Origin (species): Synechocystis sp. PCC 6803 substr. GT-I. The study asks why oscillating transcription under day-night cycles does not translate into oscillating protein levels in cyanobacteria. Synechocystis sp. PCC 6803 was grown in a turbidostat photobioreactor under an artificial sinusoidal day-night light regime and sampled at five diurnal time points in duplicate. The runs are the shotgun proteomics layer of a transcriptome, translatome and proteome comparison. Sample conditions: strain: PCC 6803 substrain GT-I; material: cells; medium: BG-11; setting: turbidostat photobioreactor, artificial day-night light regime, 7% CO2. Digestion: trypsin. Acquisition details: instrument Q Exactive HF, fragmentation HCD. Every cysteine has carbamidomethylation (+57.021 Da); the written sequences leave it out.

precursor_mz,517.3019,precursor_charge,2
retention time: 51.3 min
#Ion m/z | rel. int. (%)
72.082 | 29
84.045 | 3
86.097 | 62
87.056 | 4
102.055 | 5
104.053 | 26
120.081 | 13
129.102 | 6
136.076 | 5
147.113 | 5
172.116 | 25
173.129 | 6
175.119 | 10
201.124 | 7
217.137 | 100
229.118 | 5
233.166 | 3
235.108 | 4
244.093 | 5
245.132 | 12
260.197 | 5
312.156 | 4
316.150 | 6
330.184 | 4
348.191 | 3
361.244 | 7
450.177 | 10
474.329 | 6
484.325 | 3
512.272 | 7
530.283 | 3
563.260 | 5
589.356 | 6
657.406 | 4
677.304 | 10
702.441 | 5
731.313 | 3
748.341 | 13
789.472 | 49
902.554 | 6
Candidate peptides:
#1 MISIDLTLK | very high, 99%
PTMs: none; Formula: C46H84N10O14S; Theoretical neutral mass: 1032.5889 Da; Error: +0.3 ppm; Backbone bonds with an ion: 8 of 8; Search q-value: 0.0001; Source protein: UPF0367 protein ssl1972 (ssl1972, P72925); Taxon: Synechocystis sp.
Fragment annotation: 147.113 [y1], 260.197 [y2], 361.244 [y3], 474.329 [y4], 589.356 [y5], 702.441 [y6], 789.472 [y7], 902.554 [y8], 245.132 [b2], 129.102 [y1-H2O], 217.137 [a2], 173.129 [int IS-CO], 201.124 [int IS], 229.118 [int ID], 316.150 [int SID], 86.097 [imm. L/I], 104.053 [imm. M]